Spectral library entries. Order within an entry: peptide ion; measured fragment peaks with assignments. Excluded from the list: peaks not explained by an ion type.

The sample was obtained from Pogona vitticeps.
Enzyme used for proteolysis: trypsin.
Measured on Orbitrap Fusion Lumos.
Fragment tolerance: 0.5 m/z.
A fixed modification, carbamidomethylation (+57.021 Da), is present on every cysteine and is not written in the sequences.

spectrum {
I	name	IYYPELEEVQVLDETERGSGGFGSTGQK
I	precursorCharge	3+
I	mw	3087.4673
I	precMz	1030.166
249.15, 11 a2;
277.14, 13 b2;
761.35, 8 b6-H2O;
807.19, 7 y16^2;
884.02, 36 y25^3;
913.16, 8 y18^2;
977.19, 18 y19^2;
1026.40, 16 y20^2;
1091.04, 16 y21^2;
1155.79, 27 y22^2;
1212.33, 29 y23^2;
1276.93, 16 y24^2;
1316.34, 13 y25-H2O^2;
1325.36, 100 y25^2;
1497.78, 6 y15;
1725.85, 6 y17
}
Confidence in the match: very strong

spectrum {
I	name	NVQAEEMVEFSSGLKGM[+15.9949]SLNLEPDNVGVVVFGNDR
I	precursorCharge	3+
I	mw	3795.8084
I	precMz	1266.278
342.28, 5 b3;
413.27, 5 b4;
461.24, 5 y4;
525.26, 4 b5-NH3;
608.20, 13 y5;
671.25, 5 b6;
707.30, 11 y6;
785.40, 5 b7-NH3;
802.33, 5 b7;
806.43, 12 y7;
901.61, 9 b8;
962.60, 26 y9;
1061.53, 10 y10;
1138.88, 5 y21^2;
1175.64, 16 y11;
1387.66, 100 y13;
1449.20, 10 y27^2;
1498.65, 10 y28^2 or y14-H2O;
1516.79, 19 y14;
1554.77, 4 y29-H2O^2;
1619.41, 5 y30-H2O^2;
1719.43, 7 y32-H2O^2;
1743.93, 7 y16;
1944.18, 6 y18
}
Confidence in the match: very strong

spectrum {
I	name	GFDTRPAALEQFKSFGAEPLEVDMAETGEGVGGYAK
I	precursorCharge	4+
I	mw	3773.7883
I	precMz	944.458
438.38, 8 y4;
495.38, 19 y5;
577.36, 8 b5;
594.39, 9 y6;
651.50, 21 y7;
684.39, 9 b19^3;
775.19, 8 b14^2;
780.50, 11 y8;
816.53, 11 b8;
837.50, 38 y9;
848.78, 9 b15^2;
912.74, 19 b17^2;
929.58, 14 b9;
938.57, 39 y10;
977.29, 100 b18^2;
1025.39, 9 b19^2;
1031.77, 9 y21-H2O^2;
1049.56, 14 y11-H2O;
1058.61, 18 b10;
1067.58, 42 y11;
1082.31, 38 b20^2;
1094.36, 8 b31^3;
1138.55, 39 y12;
1146.82, 44 b21^2;
1186.64, 18 b11;
1244.69, 9 b23-H2O^2;
1253.86, 66 b23^2;
1269.61, 15 y13;
1305.68, 10 a12;
1319.37, 10 b24^2;
1333.64, 24 b12;
1354.90, 8 b25^2;
1366.61, 8 y14-H2O;
1384.64, 21 y14;
1461.73, 8 b13;
1483.71, 8 y15
}
Confidence in the match: very strong

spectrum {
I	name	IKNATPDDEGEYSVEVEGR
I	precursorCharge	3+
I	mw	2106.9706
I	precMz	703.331
232.24, 12 y2;
361.24, 13 y3;
460.33, 37 y4;
510.38, 11 b5-H2O;
528.37, 24 b5;
571.37, 15 y5-H2O;
589.38, 92 y5;
667.52, 10 b12^2;
688.44, 63 y6;
711.10, 11 b13^2;
740.46, 10 b7;
775.44, 100 y7;
791.11, 26 y14^2;
841.45, 10 y15^2;
855.41, 16 b8;
920.50, 11 y8-H2O;
938.50, 72 y8;
984.41, 16 b9;
1041.48, 14 b10;
1067.53, 12 y9;
1124.51, 24 y10;
1152.52, 13 b11-H2O;
1170.52, 52 b11
}
Confidence in the match: very strong

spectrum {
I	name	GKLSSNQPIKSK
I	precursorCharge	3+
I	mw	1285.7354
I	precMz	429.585
169.18, 8 b2-NH3;
186.12, 24 b2;
234.18, 16 y2;
281.19, 12 b3-H2O;
286.85, 19 y5^2;
294.28, 9 b6^2;
299.26, 12 b3;
344.26, 15 y3-H2O;
362.33, 25 y3;
386.41, 11 b4;
406.80, 8 b8^2;
423.96, 20 parent-H2O^3;
451.39, 13 y8^2;
457.37, 10 y4-H2O;
475.32, 14 y4;
494.96, 32 y9^2;
542.47, 16 y10-H2O^2;
551.48, 36 y10^2;
554.37, 9 y5-H2O;
572.43, 100 y5;
587.39, 16 b6;
683.42, 23 y6-NH3;
715.46, 8 b7;
884.53, 8 y8-NH3;
901.56, 13 y8;
971.55, 9 y9-NH3;
988.54, 13 y9
}
Confidence in the match: very strong